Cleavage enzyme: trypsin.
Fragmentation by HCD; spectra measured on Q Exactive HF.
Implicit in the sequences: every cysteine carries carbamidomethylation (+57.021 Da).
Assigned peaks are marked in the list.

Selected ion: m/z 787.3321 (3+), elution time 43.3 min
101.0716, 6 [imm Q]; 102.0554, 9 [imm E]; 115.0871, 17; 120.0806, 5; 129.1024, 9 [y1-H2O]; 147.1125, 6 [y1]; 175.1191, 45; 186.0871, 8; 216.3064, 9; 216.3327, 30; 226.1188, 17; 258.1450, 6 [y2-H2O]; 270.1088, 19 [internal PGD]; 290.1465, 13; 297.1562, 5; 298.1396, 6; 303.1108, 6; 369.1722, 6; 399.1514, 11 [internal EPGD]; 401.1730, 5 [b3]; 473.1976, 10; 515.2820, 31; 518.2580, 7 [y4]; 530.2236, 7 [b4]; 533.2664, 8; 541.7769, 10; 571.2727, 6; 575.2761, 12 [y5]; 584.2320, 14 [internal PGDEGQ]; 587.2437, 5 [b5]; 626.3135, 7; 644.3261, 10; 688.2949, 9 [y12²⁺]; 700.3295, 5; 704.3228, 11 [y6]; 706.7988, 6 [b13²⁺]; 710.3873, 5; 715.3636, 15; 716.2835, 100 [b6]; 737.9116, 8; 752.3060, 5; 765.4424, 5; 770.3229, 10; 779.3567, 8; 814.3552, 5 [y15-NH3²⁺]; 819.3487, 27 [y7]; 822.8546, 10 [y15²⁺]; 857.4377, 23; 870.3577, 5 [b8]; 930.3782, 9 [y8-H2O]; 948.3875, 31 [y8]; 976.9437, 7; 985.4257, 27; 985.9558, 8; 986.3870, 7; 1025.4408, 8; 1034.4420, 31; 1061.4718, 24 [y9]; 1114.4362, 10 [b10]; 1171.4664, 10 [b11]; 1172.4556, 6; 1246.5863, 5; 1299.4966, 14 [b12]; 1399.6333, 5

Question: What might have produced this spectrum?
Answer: REDEGEPGDEGQLEDEGNQEK (prob. 99%)